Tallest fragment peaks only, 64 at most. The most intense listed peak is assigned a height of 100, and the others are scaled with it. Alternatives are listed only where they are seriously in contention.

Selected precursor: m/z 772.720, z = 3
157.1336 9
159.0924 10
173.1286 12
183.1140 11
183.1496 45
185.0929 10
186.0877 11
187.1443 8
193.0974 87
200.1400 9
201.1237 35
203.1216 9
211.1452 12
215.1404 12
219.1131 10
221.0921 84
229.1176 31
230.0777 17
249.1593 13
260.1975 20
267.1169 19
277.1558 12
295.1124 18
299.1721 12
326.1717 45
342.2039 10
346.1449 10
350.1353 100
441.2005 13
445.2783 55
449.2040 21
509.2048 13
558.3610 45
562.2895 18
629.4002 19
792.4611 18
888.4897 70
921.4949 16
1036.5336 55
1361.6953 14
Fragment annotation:
y2 260.1975
y4 445.2783
y5 558.3610
y6 629.4002
y7 792.4611
y9 1036.5336
y12 1361.6953
b2 221.0921
b3 350.1353
b4 449.2040
b5 562.2895
a2 193.0974
int(PI-CO) 183.1496
int(GQ) 186.0877
int(EV-CO) 201.1237
int(PI) 211.1452
int(EV) 229.1176
int(IY-CO) 249.1593
int(YM-CO) 267.1169
int(IY) 277.1558
int(YM) 295.1124
int(IGQ) 299.1721
int(DPI) 326.1717
int(EVI) 342.2039
int(MVD) 346.1449
int(DPID) 441.2005
int(YMVD) 509.2048
Proposed peptide: GYEVIYMVDPIDEYAIGQLK
Confidence in the match: confident
Competing matches: nothing close
PTMs: none
Formula: C107H162N22O33S
Share of listed intensity explained: 81%
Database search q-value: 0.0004
Measured neutral mass: 2315.138 Da

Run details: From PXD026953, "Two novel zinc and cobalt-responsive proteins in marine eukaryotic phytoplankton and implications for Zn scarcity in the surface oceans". The sample: organism: Thalassiosira pseudonana; strain: CCMP1335; material: whole cells; treatment: cobalt added (no zinc); time: log phase; medium: EDTA-buffered trace metal seawater medium. The protease here was trypsin. Data acquired on Q Exactive.